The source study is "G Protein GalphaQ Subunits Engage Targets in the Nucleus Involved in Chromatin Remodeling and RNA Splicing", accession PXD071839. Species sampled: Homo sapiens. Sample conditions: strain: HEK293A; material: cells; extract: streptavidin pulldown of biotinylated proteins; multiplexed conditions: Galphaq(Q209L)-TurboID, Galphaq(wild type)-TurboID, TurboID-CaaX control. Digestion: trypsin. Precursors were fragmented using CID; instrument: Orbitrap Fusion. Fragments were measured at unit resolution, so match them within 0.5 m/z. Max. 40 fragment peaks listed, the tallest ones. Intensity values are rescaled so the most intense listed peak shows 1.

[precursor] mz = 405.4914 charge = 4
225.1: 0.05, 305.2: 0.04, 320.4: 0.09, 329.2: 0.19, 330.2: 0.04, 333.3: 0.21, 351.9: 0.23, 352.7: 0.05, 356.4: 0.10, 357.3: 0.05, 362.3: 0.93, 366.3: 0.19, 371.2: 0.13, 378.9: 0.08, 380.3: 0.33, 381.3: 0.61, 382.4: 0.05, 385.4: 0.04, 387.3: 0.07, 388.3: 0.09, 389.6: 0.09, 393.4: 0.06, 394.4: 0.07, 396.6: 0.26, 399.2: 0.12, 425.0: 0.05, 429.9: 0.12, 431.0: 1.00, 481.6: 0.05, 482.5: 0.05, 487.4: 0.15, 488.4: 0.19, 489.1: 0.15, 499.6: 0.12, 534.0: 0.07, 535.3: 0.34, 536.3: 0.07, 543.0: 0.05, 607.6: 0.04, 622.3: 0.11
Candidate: [+304.2071]-TESHVK[+304.2071]PGR
Confidence in the match: high
Modified residues: a TMTpro tag on the N-terminus and a TMTpro tag on K6; Monoisotopic mass: 1617.9448 Da; Mass error: -5.1 ppm; Share of listed intensity explained: 60%; Cleavages seen: 6 of 8; Protein match: Synaptosomal-associated protein 47 (SNAP47, Q5SQN1); Residues: 266-274; Observed mass: 1617.936 Da; Order not fixed by the main ion series: P7-R9
Fragment matches: 431.0: y(5)^2, 362.3: y(7)^3, 381.3: y(4)^2, 535.3: b(2), 380.3: b(4)^2, 329.2: y(3), 371.2: b(4)-H2O^2, 499.6: y(6)^2, 429.9: b(5)^2, 622.3: b(3), 536.3: b(2)+i, 543.0: y(7)^2, 607.6: y(8)^2